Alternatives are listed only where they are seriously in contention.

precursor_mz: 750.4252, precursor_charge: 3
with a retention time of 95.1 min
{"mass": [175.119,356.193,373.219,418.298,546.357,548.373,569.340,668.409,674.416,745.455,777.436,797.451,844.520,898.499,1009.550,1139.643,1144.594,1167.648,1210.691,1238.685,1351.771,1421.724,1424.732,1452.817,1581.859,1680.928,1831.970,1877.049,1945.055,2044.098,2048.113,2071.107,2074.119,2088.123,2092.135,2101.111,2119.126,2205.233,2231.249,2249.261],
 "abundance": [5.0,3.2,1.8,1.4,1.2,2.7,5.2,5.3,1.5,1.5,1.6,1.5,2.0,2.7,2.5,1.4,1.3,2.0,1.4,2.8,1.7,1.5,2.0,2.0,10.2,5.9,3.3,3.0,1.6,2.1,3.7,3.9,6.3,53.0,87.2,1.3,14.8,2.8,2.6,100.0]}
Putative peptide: no reliable match

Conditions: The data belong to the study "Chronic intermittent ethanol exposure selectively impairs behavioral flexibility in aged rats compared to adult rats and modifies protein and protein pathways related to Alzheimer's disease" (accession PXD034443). The sample comes from Rattus norvegicus. Recorded for this sample: material: hippocampus; time: aged (70 weeks old at start); tmt mix: ethanol gavage and water gavage rats; fraction: 14. Protein cleavage by trypsin. Data acquired on Q Exactive HF.